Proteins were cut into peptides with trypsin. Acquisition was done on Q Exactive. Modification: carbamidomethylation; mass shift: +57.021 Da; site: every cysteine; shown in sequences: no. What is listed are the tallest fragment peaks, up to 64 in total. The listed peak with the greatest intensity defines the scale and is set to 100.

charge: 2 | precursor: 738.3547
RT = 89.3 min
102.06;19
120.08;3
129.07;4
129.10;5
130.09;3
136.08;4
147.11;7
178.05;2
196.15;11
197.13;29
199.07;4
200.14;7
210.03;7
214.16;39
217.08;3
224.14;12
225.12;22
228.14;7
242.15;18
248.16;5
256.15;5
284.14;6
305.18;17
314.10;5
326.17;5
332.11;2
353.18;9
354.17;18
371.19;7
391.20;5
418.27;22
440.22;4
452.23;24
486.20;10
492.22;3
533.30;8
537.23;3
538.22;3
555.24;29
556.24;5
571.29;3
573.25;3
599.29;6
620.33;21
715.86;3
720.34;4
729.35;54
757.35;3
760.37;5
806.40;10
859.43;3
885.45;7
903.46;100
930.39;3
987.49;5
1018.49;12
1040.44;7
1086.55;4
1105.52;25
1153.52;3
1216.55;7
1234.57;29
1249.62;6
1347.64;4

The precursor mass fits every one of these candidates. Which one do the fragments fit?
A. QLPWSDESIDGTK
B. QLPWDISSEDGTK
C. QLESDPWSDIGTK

Pick C, QLESDPWSDIGTK. Matches (b and y ions) = 8 for A, 6 for B and 16 for C.

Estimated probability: 99%
What each peak is:
y8: 903.46
precursor-H2O 2+: 729.35
a2: 214.16
b5-H2O: 555.24
y11: 1234.57
y10: 1105.52
y8 2+: 452.23
y4: 418.27
b2-NH3: 225.12
y6: 620.33
immonium E: 102.06
b2: 242.15
b3-NH3: 354.17
y3: 305.18
y9: 1018.49
b2-H2O: 224.14
SDPW internal: 486.20
y7: 806.40
b3-H2O: 353.18
y5: 533.30
b3: 371.19
y8-H2O: 885.45
b9-H2O: 1040.44
y11-H2O: 1216.55
y1: 147.11
PW internal: 284.14
PWSDI internal: 599.29
y1-H2O: 129.10
ESD-H2O internal: 314.10
PW-CO internal: 256.15
y2: 248.16
b4-H2O: 440.22
ES-H2O internal: 199.07
y12: 1347.64
b10-H2O: 1153.52
ES internal: 217.08
y1-NH3: 130.09
b5: 573.25
ESD internal: 332.11
Probably co-isolated: NIYVQVIDDANGR [z=2] - b2 228.14, b3 391.20, y8 859.43, y9 987.49, y10 1086.55, y11 1249.62